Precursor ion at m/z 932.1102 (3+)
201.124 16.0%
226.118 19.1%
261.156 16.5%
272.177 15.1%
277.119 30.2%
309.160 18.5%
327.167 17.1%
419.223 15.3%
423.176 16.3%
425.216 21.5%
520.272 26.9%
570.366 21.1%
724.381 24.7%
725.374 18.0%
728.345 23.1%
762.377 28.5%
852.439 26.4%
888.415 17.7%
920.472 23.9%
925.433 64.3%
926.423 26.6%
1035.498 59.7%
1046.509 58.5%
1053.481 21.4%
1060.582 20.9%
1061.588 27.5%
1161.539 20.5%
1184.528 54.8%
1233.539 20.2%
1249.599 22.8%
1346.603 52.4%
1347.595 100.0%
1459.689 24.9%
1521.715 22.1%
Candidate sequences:
1) GNKDVVDVFEATTAYMQYNQTGTNK - fairly high, 90%
Modifications: none
Theoretical neutral mass: 2793.2916 Da
Mass error: +6.1 ppm
Share of listed intensity explained: 49%
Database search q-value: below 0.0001
Observed mass: 2793.309 Da
Order not fixed by the main ion series: G1-D7, V8-A14, N19-Q20, G22-T23, N24-K25
Assigned peaks: y11+ at 1347.595, y8+ at 925.433, y9-H2O+ at 1035.498, y10+ at 1184.528, int. FE at 277.119, y7+ at 762.377, y5+ at 520.272, prec-NH3+++ at 926.423, b7+ at 728.345, y9+ at 1053.481, y2+ at 261.156, y4+ at 419.223, a3+ at 272.177

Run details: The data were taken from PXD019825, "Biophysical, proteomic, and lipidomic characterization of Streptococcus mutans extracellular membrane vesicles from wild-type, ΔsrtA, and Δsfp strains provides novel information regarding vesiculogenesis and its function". The sample was taken from Streptococcus mutans serotype C. Conditions of this sample: material: cytoplasmic membrane; medium: Terleckyj defined medium; genotype: srtA deletion. Digestion of the proteins employed trypsin. What were the spectra measured on? Q Exactive HF.